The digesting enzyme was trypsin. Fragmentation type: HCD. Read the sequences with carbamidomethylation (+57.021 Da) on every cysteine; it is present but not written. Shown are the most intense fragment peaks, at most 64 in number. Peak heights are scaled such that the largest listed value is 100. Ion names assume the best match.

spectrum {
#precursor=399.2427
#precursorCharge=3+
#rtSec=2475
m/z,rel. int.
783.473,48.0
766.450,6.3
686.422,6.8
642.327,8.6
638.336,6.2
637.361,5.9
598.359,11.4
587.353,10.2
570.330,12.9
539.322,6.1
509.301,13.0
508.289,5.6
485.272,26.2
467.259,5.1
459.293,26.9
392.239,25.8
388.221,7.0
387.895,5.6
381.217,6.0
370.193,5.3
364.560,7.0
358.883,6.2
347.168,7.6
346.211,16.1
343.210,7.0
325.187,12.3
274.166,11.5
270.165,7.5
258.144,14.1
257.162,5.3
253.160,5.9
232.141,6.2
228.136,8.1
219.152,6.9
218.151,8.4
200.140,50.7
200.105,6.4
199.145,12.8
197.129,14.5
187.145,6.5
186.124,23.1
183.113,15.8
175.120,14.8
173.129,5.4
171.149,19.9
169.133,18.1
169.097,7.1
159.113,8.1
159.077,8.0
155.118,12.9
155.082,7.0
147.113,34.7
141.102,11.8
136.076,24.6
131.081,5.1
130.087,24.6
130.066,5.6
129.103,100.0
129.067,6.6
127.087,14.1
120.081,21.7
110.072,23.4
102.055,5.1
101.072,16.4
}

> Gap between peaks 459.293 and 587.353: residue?
A residue mass of 128.059, that of glutamine (Q), matches the observed gap of 128.060.

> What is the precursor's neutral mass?
1194.706 Da, i.e. (m/z − 1.00728) × 3.

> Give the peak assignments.
mz,ion
147.11,y1
346.21,y3
459.29,y4
587.35,y5
686.42,y6
783.47,y7
392.24,y7++
228.14,b2
129.10,y1-H2O
130.09,y1-NH3
258.14,y2-NH3
570.33,y5-NH3
766.45,y7-NH3
200.14,a2
257.16,a3
598.36,parent++
325.19,int PVQ
101.07,immonium Q

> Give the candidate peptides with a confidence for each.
{"NLGKPVQLAQK": 0.99}

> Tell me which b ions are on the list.
b2.

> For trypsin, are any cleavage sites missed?
Zero.